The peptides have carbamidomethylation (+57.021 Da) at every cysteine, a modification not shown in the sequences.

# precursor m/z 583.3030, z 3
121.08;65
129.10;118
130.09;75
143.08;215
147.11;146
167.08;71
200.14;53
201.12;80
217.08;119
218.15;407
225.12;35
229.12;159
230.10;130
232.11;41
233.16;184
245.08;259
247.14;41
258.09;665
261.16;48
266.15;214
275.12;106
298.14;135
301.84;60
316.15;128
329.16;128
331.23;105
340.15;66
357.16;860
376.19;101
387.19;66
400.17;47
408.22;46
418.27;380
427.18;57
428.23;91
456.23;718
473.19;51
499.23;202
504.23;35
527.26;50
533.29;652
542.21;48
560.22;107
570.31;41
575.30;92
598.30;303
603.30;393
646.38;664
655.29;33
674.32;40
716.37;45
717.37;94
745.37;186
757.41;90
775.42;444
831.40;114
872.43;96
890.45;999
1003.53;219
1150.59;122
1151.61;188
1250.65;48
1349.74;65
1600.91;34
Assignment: AAPCVVFLDELDSIAK
Conf.: 99%
Theoretical neutral mass: 1746.8862 Da; Explained intensity: 84%; Protein's organism: Sordaria macrospora; Order taken from the database: P3-C4
Matched peaks: 129.10: y1-H2O | 130.09: y1-NH3 | 143.08: b2 | 147.11: y1 | 200.14: y2-H2O | 201.12: y2-NH3 | 217.08: internal DE-CO | 218.15: y2 | 229.12: internal LD | 230.10: internal PC-CO | 233.16: internal FL-CO | 245.08: internal DE | 247.14: internal VF | 258.09: internal PC | 261.16: internal FL | 298.14: internal LDS-H2O | 316.15: internal LDS | 331.23: y3 | 357.16: internal PCV | 376.19: internal FLD | 387.19: internal DSIA | 400.17: b4 | 418.27: y4 | 456.23: internal PCVV | 473.19: internal DELD | 499.23: b5 | 533.29: y5 | 570.31: a6 | 598.30: b6 | 603.30: internal PCVVF | 646.38: y6 | 716.37: internal PCVVFL | 717.37: a7 | 745.37: b7 | 757.41: y7-H2O | 775.42: y7 | 872.43: y8-H2O | 890.45: y8 | 1003.53: y9 | 1150.59: y10

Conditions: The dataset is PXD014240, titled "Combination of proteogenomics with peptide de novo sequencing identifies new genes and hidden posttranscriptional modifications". Source species: Sordaria macrospora. The sample: strain: R19027 (wild type); genotype: wild type; genome: PRJNA391581; material: mycelium; time: 7 days; medium: BMM liquid medium; method: trypsin digestion, pH 8. Proteins were digested with trypsin.